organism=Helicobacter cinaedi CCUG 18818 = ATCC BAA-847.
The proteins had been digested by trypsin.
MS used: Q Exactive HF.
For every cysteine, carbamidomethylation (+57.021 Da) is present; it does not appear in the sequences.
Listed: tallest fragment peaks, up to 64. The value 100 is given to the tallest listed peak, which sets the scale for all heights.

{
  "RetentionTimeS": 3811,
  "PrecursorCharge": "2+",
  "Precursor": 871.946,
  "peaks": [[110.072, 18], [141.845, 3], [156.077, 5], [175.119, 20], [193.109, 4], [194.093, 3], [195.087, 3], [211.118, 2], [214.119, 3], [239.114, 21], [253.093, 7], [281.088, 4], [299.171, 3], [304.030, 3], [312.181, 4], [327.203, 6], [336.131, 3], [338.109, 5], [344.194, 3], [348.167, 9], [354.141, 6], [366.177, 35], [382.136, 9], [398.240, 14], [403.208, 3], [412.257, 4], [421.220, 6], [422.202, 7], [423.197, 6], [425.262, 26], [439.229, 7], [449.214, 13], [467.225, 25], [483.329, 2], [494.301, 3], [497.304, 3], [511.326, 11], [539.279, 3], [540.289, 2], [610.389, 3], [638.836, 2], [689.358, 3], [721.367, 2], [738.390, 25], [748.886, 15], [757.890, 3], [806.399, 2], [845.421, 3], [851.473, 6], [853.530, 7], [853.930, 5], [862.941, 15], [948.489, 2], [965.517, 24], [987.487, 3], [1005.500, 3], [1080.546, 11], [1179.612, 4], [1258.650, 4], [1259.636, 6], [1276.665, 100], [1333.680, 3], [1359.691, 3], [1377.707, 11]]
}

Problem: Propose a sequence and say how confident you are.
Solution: IDHTPVDNLPTDLHR - 99%

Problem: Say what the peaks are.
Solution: 110.072 immonium H | 175.119 y(1) | 211.118 HT-28 internal | 239.114 HT internal | 253.093 DH internal | 312.181 y(2) | 336.131 DHT-18 internal | 348.167 b(3)-18 | 354.141 DHT internal | 366.177 b(3) | 425.262 y(3) | 439.229 a(4) | 449.214 b(4)-18 | 467.225 b(4) | 539.279 PVDNL internal | 540.289 y(4) | 638.836 y(11)^2 | 689.358 y(12)^2 | 721.367 y(6)-17 | 738.390 y(6) | 748.886 y(13)-18^2 | 757.890 y(13)^2 | 806.399 y(14)-18^2 | 851.473 y(7) | 862.941 precursor-18^2 | 948.489 y(8)-17 | 965.517 y(8) | 987.487 b(9)-18 | 1005.500 b(9) | 1080.546 y(9) | 1179.612 y(10) | 1258.650 y(11)-18 | 1259.636 y(11)-17 | 1276.665 y(11) | 1359.691 y(12)-18 | 1377.707 y(12)

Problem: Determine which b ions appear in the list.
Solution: b3, b4 and b9.

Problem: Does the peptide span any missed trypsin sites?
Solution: Count: 0.

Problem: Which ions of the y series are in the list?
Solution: y1, y2, y3, y4, y6, y7, y8, y9, y10, y11, y12 and y13.

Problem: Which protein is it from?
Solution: Ribonuclease J (rnj, A0AAI8MQ03), residues 326 to 340.